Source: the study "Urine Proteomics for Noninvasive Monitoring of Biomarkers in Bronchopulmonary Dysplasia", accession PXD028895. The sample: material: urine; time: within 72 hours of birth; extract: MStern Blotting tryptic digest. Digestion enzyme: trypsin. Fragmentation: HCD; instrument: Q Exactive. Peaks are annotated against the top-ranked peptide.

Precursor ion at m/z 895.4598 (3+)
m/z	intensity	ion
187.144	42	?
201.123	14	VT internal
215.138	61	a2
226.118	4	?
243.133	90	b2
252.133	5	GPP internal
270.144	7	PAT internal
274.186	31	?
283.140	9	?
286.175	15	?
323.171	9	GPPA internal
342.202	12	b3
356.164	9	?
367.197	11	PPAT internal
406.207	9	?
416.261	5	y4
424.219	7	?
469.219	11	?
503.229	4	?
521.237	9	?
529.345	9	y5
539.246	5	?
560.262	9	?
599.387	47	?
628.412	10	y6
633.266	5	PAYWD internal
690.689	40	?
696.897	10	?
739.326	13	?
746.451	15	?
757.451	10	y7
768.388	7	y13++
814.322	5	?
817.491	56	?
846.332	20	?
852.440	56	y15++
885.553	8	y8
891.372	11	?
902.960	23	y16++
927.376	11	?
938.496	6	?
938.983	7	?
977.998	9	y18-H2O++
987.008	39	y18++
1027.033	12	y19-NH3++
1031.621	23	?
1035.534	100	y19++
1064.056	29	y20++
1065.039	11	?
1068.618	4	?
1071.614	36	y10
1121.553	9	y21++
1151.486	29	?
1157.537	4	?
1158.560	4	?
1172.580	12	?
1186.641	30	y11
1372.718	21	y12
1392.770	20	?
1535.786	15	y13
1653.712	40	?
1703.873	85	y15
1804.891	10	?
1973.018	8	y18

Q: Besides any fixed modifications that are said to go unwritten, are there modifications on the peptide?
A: The answer is no.

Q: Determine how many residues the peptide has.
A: 25 residues.

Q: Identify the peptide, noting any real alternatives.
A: LEVTDGPPATPAYWDGEKEVLAVAR (confidence 0.99)